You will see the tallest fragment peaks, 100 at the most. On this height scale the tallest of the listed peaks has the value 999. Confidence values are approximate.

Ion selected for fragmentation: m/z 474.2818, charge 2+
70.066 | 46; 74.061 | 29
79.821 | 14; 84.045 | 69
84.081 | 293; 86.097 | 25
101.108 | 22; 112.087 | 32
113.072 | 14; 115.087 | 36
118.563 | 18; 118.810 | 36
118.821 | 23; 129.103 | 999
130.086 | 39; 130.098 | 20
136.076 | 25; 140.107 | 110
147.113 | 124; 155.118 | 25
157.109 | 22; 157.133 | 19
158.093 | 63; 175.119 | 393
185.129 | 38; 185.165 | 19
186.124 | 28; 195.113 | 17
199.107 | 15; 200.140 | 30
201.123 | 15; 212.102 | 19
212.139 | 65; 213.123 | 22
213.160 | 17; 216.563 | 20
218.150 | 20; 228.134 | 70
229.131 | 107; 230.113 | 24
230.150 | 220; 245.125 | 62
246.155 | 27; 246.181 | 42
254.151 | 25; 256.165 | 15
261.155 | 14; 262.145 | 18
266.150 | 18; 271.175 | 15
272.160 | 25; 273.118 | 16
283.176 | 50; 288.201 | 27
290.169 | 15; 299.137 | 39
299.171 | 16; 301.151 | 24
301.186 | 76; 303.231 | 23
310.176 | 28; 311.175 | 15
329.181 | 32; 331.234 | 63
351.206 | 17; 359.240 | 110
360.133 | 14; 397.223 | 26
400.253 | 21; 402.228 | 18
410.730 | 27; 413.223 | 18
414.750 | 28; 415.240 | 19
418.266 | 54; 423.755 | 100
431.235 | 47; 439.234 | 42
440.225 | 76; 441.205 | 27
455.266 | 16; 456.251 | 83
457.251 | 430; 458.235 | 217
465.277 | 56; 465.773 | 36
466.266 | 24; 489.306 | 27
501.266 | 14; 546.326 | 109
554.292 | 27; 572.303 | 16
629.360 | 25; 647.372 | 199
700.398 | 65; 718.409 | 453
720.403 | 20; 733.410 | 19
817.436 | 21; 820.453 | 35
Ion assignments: {"y1-H2O": 129.103, "y7": 718.409, "immonium K-NH3": 84.081, "b2": 230.150, "y6": 647.372, "y1": 147.113, "y5": 546.326, "y8^2+": 423.755, "b3": 301.186, "y7-H2O": 700.398, "b2-H2O": 212.139, "y2": 331.234, "precursor-H2O^2+": 465.277, "y3": 418.266, "b3-H2O": 283.176, "y1-NH3": 130.086, "a1": 74.061, "y8-H2O^2+": 414.750, "y4": 489.306, "y6-H2O": 629.360, "ATGA internal": 301.151, "ATG internal": 230.113, "b2-NH3": 213.123, "immonium K": 101.108, "y3-H2O": 400.253, "y8-NH3^2+": 415.240, "ATG-H2O internal": 212.102}
ID: TKATGASK(+56.03)K
Estimated probability: 0.90
PTMs: propionylation on K8; Formula: C40H74N12O14; Intensity explained: 50%; Bond coverage: 8 of 8; Protein: Histone H1.1 (H1-1, Q02539); Position in protein: 130-138; Neutral mass: 946.549 Da

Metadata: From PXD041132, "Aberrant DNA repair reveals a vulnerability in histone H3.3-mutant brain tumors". The specimen is from Homo sapiens. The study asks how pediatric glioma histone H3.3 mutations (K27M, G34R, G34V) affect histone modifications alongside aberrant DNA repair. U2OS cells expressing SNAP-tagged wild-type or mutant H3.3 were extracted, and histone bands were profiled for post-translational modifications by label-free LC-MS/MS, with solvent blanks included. Proteins were subjected to digestion with trypsin. Instrument used: Q Exactive HF. Fragmentation used: HCD.